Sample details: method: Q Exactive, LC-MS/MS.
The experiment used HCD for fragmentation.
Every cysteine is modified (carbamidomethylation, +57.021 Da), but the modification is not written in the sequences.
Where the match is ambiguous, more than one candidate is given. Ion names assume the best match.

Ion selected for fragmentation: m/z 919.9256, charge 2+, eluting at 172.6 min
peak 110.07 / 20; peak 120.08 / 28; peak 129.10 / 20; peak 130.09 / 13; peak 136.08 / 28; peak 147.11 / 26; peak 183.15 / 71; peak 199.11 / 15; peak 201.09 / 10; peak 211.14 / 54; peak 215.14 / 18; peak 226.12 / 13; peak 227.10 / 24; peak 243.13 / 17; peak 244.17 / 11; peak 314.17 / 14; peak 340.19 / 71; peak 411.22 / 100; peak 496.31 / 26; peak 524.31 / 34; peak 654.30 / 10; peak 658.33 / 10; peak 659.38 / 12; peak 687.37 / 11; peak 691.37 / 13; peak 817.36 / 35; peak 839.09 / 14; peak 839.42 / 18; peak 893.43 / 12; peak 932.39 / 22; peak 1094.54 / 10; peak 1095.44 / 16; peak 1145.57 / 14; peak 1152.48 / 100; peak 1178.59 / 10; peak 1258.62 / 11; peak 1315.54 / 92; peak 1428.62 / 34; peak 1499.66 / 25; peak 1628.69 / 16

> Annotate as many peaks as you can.
654.30 -> y5, 817.36 -> y6, 932.39 -> y7, 1152.48 -> y9, 1315.54 -> y10, 1428.62 -> y11, 1499.66 -> y12, 211.14 -> b2, 340.19 -> b3, 411.22 -> b4, 524.31 -> b5, 687.37 -> b6, 183.15 -> a2, 496.31 -> a5, 201.09 -> internal-EA, 215.14 -> internal-LE-CO, 243.13 -> internal-LE, 314.17 -> internal-LEA, 120.08 -> immonium F, 136.08 -> immonium Y

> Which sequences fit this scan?
PLEALYGYDYFARTC (confidence 99%)